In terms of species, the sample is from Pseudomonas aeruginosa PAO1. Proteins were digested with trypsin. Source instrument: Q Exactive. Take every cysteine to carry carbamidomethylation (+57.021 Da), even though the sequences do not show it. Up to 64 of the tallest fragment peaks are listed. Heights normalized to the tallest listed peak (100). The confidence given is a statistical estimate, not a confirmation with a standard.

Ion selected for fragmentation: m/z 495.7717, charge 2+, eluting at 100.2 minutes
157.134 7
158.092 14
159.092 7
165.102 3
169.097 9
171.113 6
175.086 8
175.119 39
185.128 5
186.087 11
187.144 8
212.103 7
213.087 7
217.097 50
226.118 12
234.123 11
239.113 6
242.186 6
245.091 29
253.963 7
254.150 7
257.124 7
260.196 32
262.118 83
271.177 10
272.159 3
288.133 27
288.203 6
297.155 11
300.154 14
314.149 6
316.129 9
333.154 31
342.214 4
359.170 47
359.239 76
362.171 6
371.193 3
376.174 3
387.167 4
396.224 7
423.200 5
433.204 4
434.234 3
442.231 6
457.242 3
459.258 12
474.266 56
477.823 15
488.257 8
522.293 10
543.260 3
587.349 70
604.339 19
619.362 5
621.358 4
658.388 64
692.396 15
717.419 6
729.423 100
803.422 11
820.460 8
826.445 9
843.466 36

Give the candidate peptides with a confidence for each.
FNAAIDALR
Confidence in the match: near certain, 99%

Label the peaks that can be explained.
y1 175.12, y2 288.20, y3 359.24, y4 474.27, y5 587.35, y6 658.39, y7 729.42, y8 843.47, b2 262.12, b3 333.15, y1-NH3 158.09, y2-NH3 271.18, y3-NH3 342.21, y4-NH3 457.24, y8-NH3 826.45, b2-NH3 245.09, b3-NH3 316.13, b4-NH3 387.17, a2 234.12, internal AI-CO 157.13, internal AI 185.13, internal NA 186.09, internal NAA 257.12, internal AID 300.15, internal AAID 371.19
Another precursor seems to contribute: APQAVFDLK (2+), giving b2 169.10, y2 260.20, b3 297.16, y4 522.29, y5 621.36, y6 692.40, y7 820.46